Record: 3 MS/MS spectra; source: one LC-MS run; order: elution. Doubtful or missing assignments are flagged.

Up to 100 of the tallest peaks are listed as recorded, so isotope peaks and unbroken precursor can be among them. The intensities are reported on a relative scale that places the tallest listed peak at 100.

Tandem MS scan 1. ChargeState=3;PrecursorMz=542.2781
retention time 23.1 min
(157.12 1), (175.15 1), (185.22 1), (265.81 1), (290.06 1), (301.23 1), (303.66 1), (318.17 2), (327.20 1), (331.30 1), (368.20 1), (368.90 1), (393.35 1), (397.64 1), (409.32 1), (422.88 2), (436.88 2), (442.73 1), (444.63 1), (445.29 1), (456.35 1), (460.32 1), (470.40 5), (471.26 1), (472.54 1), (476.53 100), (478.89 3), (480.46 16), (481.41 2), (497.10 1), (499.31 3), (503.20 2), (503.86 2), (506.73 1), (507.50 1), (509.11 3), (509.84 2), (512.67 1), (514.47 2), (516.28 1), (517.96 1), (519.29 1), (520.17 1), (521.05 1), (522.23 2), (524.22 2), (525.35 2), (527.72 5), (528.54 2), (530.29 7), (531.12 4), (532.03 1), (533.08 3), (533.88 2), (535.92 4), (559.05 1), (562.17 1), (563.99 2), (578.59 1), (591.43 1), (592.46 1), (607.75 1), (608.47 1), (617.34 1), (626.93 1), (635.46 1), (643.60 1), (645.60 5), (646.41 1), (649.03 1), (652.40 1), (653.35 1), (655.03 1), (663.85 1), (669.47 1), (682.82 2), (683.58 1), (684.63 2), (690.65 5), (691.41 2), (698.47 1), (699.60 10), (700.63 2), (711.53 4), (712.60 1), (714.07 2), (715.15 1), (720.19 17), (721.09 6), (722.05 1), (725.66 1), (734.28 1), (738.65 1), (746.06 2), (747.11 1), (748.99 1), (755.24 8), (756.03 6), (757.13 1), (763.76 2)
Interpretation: TPHYVAPTLDHFAR (likely)
Interpreted peaks: 530.29 = y4; 478.89 = y8++; 563.99 = y10++; 714.07 = y12++; 476.53 = y12+++; 499.31 = b4; 690.65 = b12++

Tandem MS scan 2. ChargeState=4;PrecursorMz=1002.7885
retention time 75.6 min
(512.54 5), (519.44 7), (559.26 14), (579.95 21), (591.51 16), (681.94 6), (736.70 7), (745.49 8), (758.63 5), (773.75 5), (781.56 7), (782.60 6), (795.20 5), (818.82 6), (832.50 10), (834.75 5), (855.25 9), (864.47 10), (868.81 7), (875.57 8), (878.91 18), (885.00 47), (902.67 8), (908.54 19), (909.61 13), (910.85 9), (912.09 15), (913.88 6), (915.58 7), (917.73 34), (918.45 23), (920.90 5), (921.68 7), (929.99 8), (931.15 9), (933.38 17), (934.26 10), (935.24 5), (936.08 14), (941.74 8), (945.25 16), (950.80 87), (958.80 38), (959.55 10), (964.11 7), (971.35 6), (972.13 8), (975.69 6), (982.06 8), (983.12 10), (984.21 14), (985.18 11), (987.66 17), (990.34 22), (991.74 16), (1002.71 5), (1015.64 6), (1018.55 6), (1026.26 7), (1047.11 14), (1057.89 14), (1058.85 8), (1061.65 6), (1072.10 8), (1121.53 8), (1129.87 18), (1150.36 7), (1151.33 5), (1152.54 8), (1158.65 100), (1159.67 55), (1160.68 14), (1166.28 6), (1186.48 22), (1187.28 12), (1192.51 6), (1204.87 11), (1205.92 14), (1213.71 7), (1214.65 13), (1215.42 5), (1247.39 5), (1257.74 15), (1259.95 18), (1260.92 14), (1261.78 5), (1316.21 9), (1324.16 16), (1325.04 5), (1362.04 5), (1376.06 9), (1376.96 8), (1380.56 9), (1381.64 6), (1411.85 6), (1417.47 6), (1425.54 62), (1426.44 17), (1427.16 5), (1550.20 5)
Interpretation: no peptide assigned

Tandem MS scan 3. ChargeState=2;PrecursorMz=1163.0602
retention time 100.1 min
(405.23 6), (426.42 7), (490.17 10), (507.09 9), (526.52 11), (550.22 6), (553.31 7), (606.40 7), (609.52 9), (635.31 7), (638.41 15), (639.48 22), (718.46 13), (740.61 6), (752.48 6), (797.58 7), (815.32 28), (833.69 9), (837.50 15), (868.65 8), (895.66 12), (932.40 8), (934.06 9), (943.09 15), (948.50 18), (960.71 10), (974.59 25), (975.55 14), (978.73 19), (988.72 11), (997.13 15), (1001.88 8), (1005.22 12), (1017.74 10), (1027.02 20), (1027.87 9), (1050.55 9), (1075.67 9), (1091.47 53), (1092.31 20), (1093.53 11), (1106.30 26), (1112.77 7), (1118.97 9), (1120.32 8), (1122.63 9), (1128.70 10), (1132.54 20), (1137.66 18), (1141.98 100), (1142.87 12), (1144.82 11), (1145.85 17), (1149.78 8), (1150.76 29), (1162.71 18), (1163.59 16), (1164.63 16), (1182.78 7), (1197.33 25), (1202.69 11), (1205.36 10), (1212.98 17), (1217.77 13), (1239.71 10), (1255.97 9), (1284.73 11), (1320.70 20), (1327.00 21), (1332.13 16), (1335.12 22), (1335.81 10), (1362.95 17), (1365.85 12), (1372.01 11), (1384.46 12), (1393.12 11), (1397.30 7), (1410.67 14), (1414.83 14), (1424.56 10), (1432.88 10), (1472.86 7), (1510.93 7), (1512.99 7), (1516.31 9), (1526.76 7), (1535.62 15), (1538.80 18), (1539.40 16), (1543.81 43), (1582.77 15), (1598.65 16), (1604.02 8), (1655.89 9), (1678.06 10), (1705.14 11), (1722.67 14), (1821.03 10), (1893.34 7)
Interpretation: no reliable match

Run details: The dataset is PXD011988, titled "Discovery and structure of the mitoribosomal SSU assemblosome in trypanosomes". Species: Trypanosoma brucei brucei TREU927. Recorded for this sample: strain: TREU927; material: affinity-purified mitoribosomal small subunit assembly intermediate. Digest: trypsin. Run on LTQ Orbitrap Elite. Expect fragment mass errors of up to 0.5 m/z.